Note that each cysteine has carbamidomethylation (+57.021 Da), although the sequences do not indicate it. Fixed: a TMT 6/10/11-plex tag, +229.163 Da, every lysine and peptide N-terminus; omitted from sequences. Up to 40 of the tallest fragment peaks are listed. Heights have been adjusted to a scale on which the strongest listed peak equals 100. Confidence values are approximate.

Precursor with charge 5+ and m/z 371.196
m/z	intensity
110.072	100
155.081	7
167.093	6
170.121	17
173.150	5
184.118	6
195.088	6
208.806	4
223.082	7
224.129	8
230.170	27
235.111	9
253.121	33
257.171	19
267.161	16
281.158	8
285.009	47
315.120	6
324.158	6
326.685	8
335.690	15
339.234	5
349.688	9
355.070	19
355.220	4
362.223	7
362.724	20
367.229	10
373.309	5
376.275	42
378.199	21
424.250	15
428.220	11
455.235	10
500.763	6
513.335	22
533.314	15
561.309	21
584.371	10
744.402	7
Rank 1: HGHHGPGAQCAHK (confidence 99%)
Annotated peaks: H immonium 110.072; internal GP 155.081; internal GH-CO 167.093; b1++ 184.118; internal GH 195.088; intact tag 230.170; y2++ 257.171; b3++ 281.158; a1 339.234; b4++ 349.688; b1 367.229; y1 376.275; b5++ 378.199; b2 424.250; y5-NH3++ 428.220; b7++ 455.235; y7++ 500.763; y2 513.335; a3 533.314; b3 561.309; y3 584.371; y4 744.402

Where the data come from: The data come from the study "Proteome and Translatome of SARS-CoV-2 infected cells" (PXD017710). The sample derives from Homo sapiens. Recorded for this sample: run type: fraction series; material: cells; fraction: 4. The enzyme used for digestion was trypsin. For these measurements the instrument was Q Exactive HF and fragmentation was done by HCD.